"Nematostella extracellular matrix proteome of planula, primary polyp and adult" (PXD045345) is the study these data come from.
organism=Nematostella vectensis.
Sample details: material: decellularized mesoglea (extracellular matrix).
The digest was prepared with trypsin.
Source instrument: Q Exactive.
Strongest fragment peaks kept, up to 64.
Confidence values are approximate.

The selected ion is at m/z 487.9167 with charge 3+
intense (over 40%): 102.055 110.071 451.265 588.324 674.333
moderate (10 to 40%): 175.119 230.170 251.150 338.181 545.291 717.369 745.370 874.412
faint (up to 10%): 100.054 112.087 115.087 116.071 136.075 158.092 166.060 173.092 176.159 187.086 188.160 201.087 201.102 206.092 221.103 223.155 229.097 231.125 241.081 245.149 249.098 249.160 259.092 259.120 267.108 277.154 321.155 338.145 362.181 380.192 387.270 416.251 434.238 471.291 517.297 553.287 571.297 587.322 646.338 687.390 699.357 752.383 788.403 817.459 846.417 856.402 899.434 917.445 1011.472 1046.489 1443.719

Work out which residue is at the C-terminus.
The residue is arginine (R).

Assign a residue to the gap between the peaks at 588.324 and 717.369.
Gap of 129.045 observed, consistent with residue mass 129.043 for glutamate (E).

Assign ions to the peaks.
y1 +R 175.119; y2 +Y 338.181; y3 +L 451.265; y4 +H 588.324; y5 +E 717.369; y6 +A 788.403; y7 +E 917.445; y8 +E 1046.489; b1 +(+229.16)-W 416.251; b2 +E 545.291; b3 +E 674.333; b4 +A 745.370; b5 +E 874.412; b6 +H 1011.472; y1-NH3 158.092; y2-NH3 321.155; y3-NH3 434.238; y4-NH3 571.297; y5-H2O 699.357; y7-H2O 899.434; b5-H2O 856.402; a2 517.297; a3 646.338; a5 846.417; int(EA-CO) 173.092; int(EA) 201.087; int(HL-CO) 223.155; int(EE-H2O) 241.081; int(EH-H2O) 249.098; int(LY-CO) 249.160; int(HL) 251.150; int(EE) 259.092; int(EH) 267.108; int(LY) 277.154; int(AEH) 338.145; int(EHL-H2O) 362.181; int(EHL) 380.192; immonium E 102.055; immonium H 110.071; immonium R-NH3 112.087; immonium Y 136.075; cleaved tag 230.170

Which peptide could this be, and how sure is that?
- (+229.16)-WEEAEHLYR - near certain, 99%

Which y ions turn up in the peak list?
y1, y2, y3, y4, y5, y6, y7 and y8.

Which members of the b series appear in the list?
b1, b2, b3, b4, b5 and b6.

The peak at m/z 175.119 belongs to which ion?
The signal at m/z 175.119 corresponds to y1, namely the last residue (R), charge 1+.